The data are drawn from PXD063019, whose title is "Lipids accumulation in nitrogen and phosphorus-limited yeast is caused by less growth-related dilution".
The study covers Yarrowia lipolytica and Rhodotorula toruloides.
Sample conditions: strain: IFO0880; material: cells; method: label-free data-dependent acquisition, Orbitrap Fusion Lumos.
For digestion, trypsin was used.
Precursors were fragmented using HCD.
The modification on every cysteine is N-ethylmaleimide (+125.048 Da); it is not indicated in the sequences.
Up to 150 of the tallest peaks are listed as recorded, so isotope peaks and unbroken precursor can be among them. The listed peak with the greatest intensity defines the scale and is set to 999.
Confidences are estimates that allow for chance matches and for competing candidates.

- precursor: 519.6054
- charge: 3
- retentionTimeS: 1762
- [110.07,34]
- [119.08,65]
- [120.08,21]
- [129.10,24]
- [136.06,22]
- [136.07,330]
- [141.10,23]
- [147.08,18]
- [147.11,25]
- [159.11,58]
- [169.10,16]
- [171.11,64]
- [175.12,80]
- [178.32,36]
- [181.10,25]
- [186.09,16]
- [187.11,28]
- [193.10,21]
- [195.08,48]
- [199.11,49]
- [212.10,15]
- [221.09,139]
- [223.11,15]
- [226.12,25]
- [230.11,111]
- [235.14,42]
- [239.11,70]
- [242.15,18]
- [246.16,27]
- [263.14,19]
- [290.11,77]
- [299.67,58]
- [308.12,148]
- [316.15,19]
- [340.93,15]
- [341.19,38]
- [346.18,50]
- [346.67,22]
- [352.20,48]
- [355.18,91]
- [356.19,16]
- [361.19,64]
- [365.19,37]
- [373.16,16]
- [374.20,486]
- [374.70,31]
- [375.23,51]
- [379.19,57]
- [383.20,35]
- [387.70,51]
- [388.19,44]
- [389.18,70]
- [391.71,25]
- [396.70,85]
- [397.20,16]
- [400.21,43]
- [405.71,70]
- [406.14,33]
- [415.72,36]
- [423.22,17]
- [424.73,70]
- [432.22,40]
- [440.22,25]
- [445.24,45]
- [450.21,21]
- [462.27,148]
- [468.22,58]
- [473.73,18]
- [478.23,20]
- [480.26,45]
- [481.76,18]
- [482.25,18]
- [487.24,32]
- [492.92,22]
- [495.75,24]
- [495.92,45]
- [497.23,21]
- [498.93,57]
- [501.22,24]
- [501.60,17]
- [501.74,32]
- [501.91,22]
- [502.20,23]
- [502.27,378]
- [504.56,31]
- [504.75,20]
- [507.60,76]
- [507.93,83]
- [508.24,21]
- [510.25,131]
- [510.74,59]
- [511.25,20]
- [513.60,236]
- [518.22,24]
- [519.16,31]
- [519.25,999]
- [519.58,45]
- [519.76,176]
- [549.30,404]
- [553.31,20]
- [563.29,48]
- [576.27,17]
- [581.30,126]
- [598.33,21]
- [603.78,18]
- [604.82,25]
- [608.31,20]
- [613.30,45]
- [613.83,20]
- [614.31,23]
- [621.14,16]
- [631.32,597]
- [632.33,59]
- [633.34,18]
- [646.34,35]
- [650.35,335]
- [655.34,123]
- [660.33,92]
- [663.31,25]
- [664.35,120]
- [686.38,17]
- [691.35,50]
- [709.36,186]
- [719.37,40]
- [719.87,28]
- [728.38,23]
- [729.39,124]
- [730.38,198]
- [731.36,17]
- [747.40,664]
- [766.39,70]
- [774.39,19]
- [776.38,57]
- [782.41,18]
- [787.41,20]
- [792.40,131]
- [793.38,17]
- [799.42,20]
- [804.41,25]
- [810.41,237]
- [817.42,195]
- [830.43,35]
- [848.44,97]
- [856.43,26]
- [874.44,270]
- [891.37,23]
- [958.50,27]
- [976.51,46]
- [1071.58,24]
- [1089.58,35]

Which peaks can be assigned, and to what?
175.12: y1 +R, 375.23: y3 +SI, 462.27: y4 +S, 549.30: y5 +S, 650.35: y6 +T, 747.40: y7 +P, 374.20: y7++, 848.44: y8 +T, 424.73: y8++, 976.51: y9 +Q, 1089.58: y10 +L, 613.83: y11++ +H, 664.35: y12++ +T, 728.38: y13++ +Q, 230.11: b2 +TQ, 468.22: b4 +TH, 581.30: b5 +L, 709.36: b6 +Q, 355.18: b6++, 810.41: b7 +T, 405.71: b7++, 504.75: b9++ +PT, 445.24: y4-NH3, 632.33: y6-H2O, 729.39: y7-H2O, 365.19: y7-H2O++, 830.43: y8-H2O, 415.72: y8-H2O++, 958.50: y9-H2O, 1071.58: y10-H2O, 604.82: y11-H2O++, 655.34: y12-H2O++, 719.37: y13-H2O++, 212.10: b2-H2O, 450.21: b4-H2O, 563.29: b5-H2O, 691.35: b6-H2O, 346.18: b6-H2O++, 346.67: b6-NH3++, 792.40: b7-H2O, 793.38: b7-NH3, 396.70: b7-H2O++, 397.20: b7-NH3++, 495.75: b9-H2O++, 440.22: a4, 553.31: a5, 513.60: prec-H2O+++, 171.11: TP-CO internal, 181.10: TP-H2O internal, 199.11: TP internal, 239.11: TH internal, 242.15: LQ internal, 352.20: THL internal, 480.26: QTHL internal, 110.07: immonium H, 633.34: y6-H2O isotope

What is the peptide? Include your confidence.
TQTHLQTPTSSSIR (0.99)

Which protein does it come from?
DNA mismatch repair protein PMS1 (RHTO0S_04e10110g, A0A061AWN6, Rhodotorula toruloides), residues 199 to 212 (other genes whose proteins hold it: 3).

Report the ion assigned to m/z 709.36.
That's b6 at m/z 709.36, in other words the first 6 residues (TQTHLQ), charge 1+.

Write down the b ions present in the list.
b2, b4, b5, b6, b7 and b9.